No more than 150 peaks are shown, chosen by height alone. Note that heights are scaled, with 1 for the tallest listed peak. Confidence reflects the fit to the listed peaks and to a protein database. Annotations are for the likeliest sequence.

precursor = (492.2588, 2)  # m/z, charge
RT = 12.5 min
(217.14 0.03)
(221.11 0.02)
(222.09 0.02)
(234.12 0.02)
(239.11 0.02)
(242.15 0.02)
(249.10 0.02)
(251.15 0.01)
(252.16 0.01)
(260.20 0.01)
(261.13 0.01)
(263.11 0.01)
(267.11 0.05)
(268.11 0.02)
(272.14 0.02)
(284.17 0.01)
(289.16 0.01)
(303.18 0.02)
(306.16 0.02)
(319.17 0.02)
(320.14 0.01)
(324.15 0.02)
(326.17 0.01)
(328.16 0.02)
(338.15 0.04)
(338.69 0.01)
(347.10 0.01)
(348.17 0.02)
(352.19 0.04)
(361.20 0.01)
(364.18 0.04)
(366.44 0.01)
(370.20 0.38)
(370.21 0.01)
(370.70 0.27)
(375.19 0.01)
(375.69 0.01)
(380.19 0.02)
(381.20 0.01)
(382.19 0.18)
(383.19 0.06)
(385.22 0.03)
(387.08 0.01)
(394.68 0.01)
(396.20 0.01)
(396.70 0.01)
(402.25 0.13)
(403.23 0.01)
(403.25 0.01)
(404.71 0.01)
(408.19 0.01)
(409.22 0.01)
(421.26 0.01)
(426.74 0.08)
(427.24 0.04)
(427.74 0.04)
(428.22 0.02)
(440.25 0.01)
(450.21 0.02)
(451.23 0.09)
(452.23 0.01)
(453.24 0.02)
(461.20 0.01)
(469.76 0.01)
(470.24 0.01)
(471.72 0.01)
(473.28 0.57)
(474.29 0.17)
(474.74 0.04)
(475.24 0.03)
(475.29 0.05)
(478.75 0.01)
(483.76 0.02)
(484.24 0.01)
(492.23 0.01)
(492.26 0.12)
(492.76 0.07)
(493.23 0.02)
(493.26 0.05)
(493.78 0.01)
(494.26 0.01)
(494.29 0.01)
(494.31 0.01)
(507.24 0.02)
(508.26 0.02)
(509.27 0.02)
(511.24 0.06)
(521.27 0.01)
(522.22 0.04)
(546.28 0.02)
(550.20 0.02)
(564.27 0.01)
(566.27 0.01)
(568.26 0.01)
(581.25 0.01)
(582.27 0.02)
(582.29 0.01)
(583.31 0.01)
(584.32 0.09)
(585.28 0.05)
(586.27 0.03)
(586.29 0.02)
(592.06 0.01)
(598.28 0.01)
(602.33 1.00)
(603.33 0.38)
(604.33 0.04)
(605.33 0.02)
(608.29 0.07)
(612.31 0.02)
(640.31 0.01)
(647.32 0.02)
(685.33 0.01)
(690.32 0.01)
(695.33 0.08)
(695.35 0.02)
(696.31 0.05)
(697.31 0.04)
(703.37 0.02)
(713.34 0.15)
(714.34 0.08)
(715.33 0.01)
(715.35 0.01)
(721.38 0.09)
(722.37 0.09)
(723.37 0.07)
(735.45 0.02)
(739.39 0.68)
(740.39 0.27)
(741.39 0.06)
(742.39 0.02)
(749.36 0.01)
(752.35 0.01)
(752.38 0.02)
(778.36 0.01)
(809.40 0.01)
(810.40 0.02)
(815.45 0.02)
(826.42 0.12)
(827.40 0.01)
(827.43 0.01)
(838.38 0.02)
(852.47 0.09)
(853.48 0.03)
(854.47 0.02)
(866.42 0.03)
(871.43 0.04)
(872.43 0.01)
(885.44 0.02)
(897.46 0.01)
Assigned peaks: 217.14 (a2); 239.11 (internal-HE-CO); 242.15 (internal-ALG); 249.10 (internal-HE-H2O); 267.11 (internal-HE); 268.11 (internal-HE iso1); 272.14 (y3-NH3); 289.16 (y3); 320.14 (internal-HEA-H2O); 338.15 (internal-HEA); 364.18 (b3-H2O); 370.20 (y7^2+); 370.70 (y7^2+ iso1); 380.19 (internal-IHE); 382.19 (b3); 383.19 (b3 iso1); 385.22 (y4-NH3); 402.25 (y4); 403.25 (y4 iso1); 426.74 (y8^2+); 427.24 (y8^2+ iso1); 451.23 (internal-IHEA); 473.28 (y5); 474.29 (y5 iso1); 475.29 (y5 iso2); 492.26 (p^2+); 492.76 (p^2+ iso1); 511.24 (b4); 582.27 (b5); 584.32 (y6-H2O); 602.33 (y6); 603.33 (y6 iso1); 604.33 (y6 iso2); 605.33 (y6 iso3); 695.35 (b6); 721.38 (y7-H2O); 722.37 (y7-NH3); 723.37 (y7-NH3 iso1); 739.39 (y7); 740.39 (y7 iso1); 741.39 (y7 iso2); 742.39 (y7 iso3); 752.38 (b7); 809.40 (b8); 852.47 (y8); 853.48 (y8 iso1)
Peptide candidates:
  MIHEALGGR (99%)
Modifications: none; Molecular formula: C41H70N14O12S; Calculated mass: 982.5018 Da; Share of listed intensity explained: 71%; Bonds covered: 8 of 8; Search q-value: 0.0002

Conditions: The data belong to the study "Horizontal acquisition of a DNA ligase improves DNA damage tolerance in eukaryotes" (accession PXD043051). The sample was obtained from Adineta vaga. Recorded for this sample: material: whole animal soluble protein extract. Protease: trypsin. What were the spectra measured on? timsTOF Pro.